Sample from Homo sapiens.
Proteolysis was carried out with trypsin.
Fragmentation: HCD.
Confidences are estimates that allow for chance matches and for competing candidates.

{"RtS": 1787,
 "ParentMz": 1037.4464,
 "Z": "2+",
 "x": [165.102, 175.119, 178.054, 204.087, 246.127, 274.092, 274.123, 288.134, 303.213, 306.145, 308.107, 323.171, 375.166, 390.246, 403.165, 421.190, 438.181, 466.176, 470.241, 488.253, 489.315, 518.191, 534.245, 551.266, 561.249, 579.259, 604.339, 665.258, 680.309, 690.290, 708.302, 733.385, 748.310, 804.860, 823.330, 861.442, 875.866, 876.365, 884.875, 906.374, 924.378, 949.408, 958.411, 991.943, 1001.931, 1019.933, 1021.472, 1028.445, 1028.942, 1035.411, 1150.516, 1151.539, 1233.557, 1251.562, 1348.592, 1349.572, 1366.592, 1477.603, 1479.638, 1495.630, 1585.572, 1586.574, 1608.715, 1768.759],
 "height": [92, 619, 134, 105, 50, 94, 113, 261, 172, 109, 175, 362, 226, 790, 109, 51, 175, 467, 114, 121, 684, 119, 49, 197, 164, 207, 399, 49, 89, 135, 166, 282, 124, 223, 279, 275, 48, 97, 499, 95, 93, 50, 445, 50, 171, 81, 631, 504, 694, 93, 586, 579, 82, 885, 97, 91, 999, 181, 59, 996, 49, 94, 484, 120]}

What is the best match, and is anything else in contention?
ASFC(cam)LEDTEC(cam)QEDVSKR
Certainty: 0.99

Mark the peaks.
- 175.119: y1+
- 246.127: int. C(cam)L-CO
- 274.123: int. C(cam)L
- 288.134: b3-H2O+
- 303.213: y2+
- 306.145: b3+
- 308.107: int. FC(cam)
- 390.246: y3+
- 403.165: int. C(cam)LE
- 421.190: int. FC(cam)L
- 438.181: a4+
- 466.176: b4+
- 489.315: y4+
- 518.191: int. C(cam)LED
- 551.266: a5+
- 561.249: b5-H2O+
- 579.259: b5+
- 604.339: y5+
- 680.309: a6+
- 690.290: b6-H2O+
- 708.302: b6+
- 733.385: y6+
- 804.860: y13++
- 823.330: b7+
- 861.442: y7+
- 875.866: y14-H2O++
- 876.365: y14-NH3++
- 884.875: y14++
- 906.374: b8-H2O+
- 924.378: b8+
- 949.408: y15-H2O++
- 958.411: y15++
- 1001.931: y16++
- 1021.472: y8+
- 1028.445: precursor-H2O++
- 1028.942: precursor-NH3++
- 1035.411: b9-H2O+
- 1150.516: y9+
- 1233.557: y10-H2O+
- 1251.562: y10+
- 1349.572: y11-NH3+
- 1366.592: y11+
- 1495.630: y12+
- 1585.572: b13+
- 1586.574: b13+ iso1
- 1608.715: y13+
- 1768.759: y14+

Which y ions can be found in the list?
y1, y2, y3, y4, y5, y6, y7, y8, y9, y10, y11, y12, y13, y14, y15 and y16.

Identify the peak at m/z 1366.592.
The signal at m/z 1366.592 corresponds to y11+, namely the last 11 residues (DTECQEDVSKR), charge 1+.